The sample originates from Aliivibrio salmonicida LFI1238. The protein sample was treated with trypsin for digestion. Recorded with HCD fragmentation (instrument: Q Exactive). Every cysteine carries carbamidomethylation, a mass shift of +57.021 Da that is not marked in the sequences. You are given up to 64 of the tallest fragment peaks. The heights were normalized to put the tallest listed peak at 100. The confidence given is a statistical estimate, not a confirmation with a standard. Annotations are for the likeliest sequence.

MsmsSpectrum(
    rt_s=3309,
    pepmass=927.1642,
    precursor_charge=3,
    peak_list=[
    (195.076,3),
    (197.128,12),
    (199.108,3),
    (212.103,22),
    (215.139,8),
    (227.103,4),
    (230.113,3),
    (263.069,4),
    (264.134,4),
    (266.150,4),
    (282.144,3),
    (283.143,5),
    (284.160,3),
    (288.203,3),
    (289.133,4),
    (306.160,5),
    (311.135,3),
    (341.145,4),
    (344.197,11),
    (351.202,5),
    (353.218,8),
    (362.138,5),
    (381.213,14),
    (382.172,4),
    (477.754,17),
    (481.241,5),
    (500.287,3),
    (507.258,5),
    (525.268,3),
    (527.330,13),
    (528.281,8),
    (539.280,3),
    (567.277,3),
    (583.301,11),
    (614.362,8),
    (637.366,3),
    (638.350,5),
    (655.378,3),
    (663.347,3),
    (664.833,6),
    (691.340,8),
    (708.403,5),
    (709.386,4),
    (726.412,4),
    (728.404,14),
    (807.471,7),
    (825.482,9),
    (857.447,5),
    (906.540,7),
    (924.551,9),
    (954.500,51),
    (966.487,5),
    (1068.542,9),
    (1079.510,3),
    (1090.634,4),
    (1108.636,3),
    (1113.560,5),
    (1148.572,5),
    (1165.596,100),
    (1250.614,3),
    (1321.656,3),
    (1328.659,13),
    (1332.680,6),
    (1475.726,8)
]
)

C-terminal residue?
Arginine, i.e. R.

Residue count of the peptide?
27 amino acid residues.

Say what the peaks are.
y(2) = 288.203 | y(5) = 527.330 | y(6) = 614.362 | y(7) = 728.404 | y(8) = 857.447 | y(9) = 954.500 | y(9)^2 = 477.754 | y(10) = 1068.542 | y(11) = 1165.596 | y(11)^2 = 583.301 | y(12) = 1328.659 | y(12)^2 = 664.833 | y(13) = 1475.726 | b(2) = 215.139 | b(7) = 655.378 | b(8) = 726.412 | b(9) = 825.482 | b(10) = 924.551 | b(12) = 1108.636 | y(11)-NH3 = 1148.572 | b(2)-H2O = 197.128 | b(6)-NH3 = 539.280 | b(7)-H2O = 637.366 | b(7)-NH3 = 638.350 | b(8)-H2O = 708.403 | b(8)-NH3 = 709.386 | b(9)-H2O = 807.471 | b(10)-H2O = 906.540 | b(12)-H2O = 1090.634 | int PE-CO = 199.108 | int PN = 212.103 | int PE = 227.103 | int PSP-H2O = 264.134 | int VPS-H2O = 266.150 | int PSP = 282.144 | int VPS = 284.160 | int NPE = 341.145 | int PVF = 344.197 | int PAAL = 353.218 | int VPSP = 381.213 | int PVFY = 507.258 | int PSPVF = 528.281 | int PSPVFY = 691.340

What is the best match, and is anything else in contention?
- TLIGNGVAVVPSPVFYPNPENSPAALR (prob. 0.99)
Likely also present: WFNEDKGFGFITQENGGPDVFAHFSAIQSEGFK [z=4] - y(3) = 351.202 | y(5) = 567.277 | y(9) = 966.487 | y(10) = 1113.560 | y(11) = 1250.614 | y(12) = 1321.656